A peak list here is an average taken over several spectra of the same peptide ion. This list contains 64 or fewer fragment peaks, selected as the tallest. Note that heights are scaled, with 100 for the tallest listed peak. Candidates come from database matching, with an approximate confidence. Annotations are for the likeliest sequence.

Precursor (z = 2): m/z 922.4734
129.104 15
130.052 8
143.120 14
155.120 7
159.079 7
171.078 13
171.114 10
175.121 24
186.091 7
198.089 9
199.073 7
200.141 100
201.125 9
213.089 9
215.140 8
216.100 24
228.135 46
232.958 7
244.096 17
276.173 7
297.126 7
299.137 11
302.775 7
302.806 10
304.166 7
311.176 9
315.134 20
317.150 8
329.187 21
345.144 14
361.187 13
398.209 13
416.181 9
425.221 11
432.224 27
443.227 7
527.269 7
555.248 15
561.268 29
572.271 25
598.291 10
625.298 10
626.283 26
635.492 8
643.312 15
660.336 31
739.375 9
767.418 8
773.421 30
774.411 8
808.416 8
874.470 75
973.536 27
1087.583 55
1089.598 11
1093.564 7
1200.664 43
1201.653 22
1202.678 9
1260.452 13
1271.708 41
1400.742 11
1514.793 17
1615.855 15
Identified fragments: y1 175.121; internal TN-H2O 198.089; internal LN-CO 200.141; a2 201.125; internal LT 215.140; internal TN 216.100; internal LN 228.135; internal NE 244.096; internal NEA-H2O 297.126; y2 304.166; internal LTN-H2O 311.176; internal NEA 315.134; internal LTN 329.187; internal TNE 345.144; y3 361.187; internal TNEA 416.181; y4 432.224; b5-H2O 555.248; y5 561.268; b6-H2O 626.283; y6-NH3 643.312; y6 660.336; b7-H2O 739.375; y7 773.421; y7+i 774.411; y15(2+) 808.416; y8 874.470; y9 973.536; y10 1087.583; y11 1200.664; y11+i 1201.653; y12 1271.708; y13 1400.742; y14 1514.793; y15 1615.855
Call: [Carboxymethyl]-GLTNEALNVTLVEAGER
Certainty: firm
Next best: none close
PTMs: carboxymethylation on the N-terminus
Theoretical neutral mass: 1842.9323 Da
Intensity explained: 75%
Source protein: Type II NADH:quinone oxidoreductase (ndh, P00393)
Position in protein: 203-219
Organism: Escherichia coli
Residues whose order the peaks leave open: G1-L2

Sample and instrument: Sample source (organism): Escherichia coli. Fragmentation: HCD.